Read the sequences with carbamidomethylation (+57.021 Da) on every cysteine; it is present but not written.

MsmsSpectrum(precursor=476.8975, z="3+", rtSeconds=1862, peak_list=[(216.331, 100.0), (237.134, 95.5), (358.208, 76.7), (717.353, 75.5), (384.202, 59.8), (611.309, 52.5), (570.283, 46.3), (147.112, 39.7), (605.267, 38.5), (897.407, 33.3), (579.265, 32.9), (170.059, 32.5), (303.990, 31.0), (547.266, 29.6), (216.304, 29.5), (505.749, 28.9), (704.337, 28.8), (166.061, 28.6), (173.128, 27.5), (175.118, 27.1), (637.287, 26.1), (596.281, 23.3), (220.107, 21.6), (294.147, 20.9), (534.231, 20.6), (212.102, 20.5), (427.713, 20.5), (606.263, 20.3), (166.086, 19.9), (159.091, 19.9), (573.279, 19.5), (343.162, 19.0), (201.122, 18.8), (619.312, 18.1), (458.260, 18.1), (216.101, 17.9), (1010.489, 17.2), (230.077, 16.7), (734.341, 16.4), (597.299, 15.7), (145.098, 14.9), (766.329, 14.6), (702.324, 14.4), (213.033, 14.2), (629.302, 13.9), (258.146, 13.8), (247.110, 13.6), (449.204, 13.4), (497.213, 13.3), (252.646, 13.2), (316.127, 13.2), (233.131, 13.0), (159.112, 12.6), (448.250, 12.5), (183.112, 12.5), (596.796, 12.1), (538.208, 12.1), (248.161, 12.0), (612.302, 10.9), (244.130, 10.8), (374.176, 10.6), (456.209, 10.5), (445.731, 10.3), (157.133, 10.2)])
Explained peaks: 175.118 [y1]; 252.646 [y4++]; 619.312 [y5]; 734.341 [y6]; 897.407 [y7]; 449.204 [y7++]; 1010.489 [y8]; 505.749 [y8++]; 579.265 [y9++]; 244.130 [y4-NH3++]; 547.266 [y9-CH4SO++]; 145.098 [a2]
Interpretation: ATVM(ox)LYDDSNKR - 0.90
Elemental formula: C59H97N17O22S | Calculated mass: 1427.6715 Da | Mass error: -0.6 ppm | Bond coverage: 7 of 11 | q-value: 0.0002 | Protein match: Vasodilator-stimulated phosphoprotein (VASP, Q2TA49) | Taxon: Bos taurus | Neutral mass: 1427.671 Da | Order not shown by the fragments: A1-V3, S9-K11

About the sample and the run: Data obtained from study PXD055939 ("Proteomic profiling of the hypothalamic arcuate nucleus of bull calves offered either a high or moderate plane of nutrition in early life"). The sample under study is from Bos taurus. Sample conditions: material: hypothalamic arcuate nucleus. Proteins were digested with trypsin. Instrument: Q Exactive HF, HCD.